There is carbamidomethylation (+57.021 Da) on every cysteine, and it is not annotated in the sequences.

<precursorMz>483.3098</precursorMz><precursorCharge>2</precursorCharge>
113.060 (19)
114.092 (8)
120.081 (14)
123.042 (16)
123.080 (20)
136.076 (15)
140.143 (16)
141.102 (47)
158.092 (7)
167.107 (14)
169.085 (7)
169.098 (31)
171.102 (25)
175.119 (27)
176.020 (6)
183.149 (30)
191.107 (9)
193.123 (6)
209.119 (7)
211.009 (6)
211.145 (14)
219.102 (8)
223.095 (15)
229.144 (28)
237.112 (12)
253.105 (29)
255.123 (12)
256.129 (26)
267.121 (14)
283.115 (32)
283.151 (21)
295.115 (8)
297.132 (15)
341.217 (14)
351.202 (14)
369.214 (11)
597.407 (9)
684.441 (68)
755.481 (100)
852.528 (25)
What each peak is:
175.119	y1+ +R
597.407	y5+
684.441	y6+ +S
755.481	y7+ +A
852.528	y8+ +P
211.145	b2+ +LP
369.214	b4+ +AS
158.092	y1-NH3+
351.202	b4-H2O+
183.149	a2+
341.217	a4+
256.129	internal-PAS
Putative peptide: LPASLPLVR
Reliability: very strong, 99%
Not ruled out: none
Calculated monoisotopic mass: 964.6070 Da
Precursor mass error: -2.0 ppm
Cleavages seen: 5 of 8
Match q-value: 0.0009

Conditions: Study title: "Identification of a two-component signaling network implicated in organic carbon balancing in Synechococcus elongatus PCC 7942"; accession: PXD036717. Species of origin: Synechococcus elongatus PCC 7942 = FACHB-805. The study looks for two-component signaling proteins in Synechococcus elongatus PCC 7942 that may sense sugar or energy status, using a strain engineered to export sucrose (CscB-SPS). Proximity labeling with APEX2 fused to RpaA, CikB, ManS or NblS mapped the protein interactors of each factor against the parent strain without the fusion. The runs here are combined search outputs for each bait-versus-control comparison. Sample details: strain: PCC 7942; material: cells; genotype: sucrose export strain (CscB-SPS); extract: streptavidin-enriched biotinylated proteins; comparison: ManS-APEX2 bait versus parent strain without fusion. Digestion of the proteins employed trypsin. Acquired on Q Exactive. Fragments with a clear isotope pattern were recalculated as singly charged ions.